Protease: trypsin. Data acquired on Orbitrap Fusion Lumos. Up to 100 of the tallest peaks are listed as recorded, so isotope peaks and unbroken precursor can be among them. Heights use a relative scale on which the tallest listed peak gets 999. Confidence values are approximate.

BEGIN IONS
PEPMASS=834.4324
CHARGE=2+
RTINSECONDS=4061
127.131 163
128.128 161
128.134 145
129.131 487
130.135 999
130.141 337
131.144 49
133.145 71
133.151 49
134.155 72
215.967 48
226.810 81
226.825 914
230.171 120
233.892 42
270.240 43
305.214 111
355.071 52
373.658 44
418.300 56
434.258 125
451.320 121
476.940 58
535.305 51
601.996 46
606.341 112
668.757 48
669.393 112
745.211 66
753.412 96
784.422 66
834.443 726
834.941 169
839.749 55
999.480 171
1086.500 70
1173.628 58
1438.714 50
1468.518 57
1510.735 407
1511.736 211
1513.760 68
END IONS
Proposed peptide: (tmtpro)-Q(deam)TAFMDSMK(tmtpro) [99%]
Modifications: a TMTpro tag on the N-terminus, deamidation on Q1 and a TMTpro tag on K9
Explained intensity: 51%
Bonds covered: 8 of 8
Neutral mass: 1666.850 Da
Identified fragments: 130.135 reporter | 129.131 reporter | 130.141 reporter | 999.480 b6 | 127.131 reporter | 128.128 reporter | 128.134 reporter | 434.258 b1 | 451.320 y1 | 669.393 y3 | 606.341 b3 | 305.214 intact tag | 753.412 b4 | 134.155 reporter | 133.145 reporter | 1086.500 b7 | 784.422 y4 | 535.305 b2 | 131.144 reporter | 133.151 reporter